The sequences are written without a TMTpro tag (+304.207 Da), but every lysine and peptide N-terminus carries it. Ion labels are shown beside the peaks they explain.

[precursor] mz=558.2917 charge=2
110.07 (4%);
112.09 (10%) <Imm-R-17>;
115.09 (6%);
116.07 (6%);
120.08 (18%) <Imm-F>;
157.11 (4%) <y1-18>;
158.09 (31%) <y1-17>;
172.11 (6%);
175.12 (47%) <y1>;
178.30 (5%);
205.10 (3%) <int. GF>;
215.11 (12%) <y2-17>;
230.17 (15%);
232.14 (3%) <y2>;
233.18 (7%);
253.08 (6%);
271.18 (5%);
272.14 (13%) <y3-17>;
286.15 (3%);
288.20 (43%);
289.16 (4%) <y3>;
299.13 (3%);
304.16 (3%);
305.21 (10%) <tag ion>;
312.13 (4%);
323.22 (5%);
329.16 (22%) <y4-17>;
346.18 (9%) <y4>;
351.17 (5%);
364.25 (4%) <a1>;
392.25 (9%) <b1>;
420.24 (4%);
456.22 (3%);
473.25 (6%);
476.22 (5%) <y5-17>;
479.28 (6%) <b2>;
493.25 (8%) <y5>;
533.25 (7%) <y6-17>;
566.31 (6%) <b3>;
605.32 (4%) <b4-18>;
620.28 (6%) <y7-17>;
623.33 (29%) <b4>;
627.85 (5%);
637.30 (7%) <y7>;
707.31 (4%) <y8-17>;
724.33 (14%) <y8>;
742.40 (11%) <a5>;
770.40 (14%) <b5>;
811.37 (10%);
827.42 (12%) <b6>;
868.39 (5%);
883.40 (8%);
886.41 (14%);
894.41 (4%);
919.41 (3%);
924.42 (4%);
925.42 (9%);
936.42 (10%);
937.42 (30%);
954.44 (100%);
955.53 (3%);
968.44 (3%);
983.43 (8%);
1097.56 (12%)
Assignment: SSSGFGGGR
Assignment confidence: firm, 99%
Molecular formula: C40[13C]7H75N13[15N]2O16
Calculated monoisotopic mass: 1114.5692 Da
Precursor error: -0.3 ppm
Bond coverage: 8 of 8
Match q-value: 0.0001
Source protein: Keratin, type II cytoskeletal 1b (Krt77, Q6IFZ6)
Location: 23-31
Taxon: Mus musculus
Neutral mass: 1114.569 Da
Order taken from the database: none

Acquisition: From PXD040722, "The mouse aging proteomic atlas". The biological source of the sample is Mus musculus. Sample conditions: strain: C57BL/6J; genotype: wild type; mixed in run: ages 6, 15, 24 and 30 months. Peptides were produced with trypsin as the protease. Instrument used: Orbitrap Fusion Lumos.